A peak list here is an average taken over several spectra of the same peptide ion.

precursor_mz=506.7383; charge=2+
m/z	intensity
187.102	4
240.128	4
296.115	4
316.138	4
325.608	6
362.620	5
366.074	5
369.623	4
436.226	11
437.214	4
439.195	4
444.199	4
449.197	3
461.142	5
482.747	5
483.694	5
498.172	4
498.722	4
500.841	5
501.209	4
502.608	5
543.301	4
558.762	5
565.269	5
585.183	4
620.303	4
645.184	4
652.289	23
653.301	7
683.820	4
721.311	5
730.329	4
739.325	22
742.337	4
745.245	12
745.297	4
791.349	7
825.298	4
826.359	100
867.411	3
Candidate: SVSSSEGGFR
Reliability: almost certain, 99%
PTMs: none; Molecular formula: C41H65N13O17; Explained intensity: 55%; Cleavages seen: 5 of 9
Fragment annotation: {"y4": 436.226, "y5": 565.269, "y6": 652.289, "y7": 739.325, "y8": 826.359, "b2": 187.102, "y7-H2O": 721.311, "y6 isotope": 653.301}

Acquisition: Sample from Zea mays. Fragmentation = CID.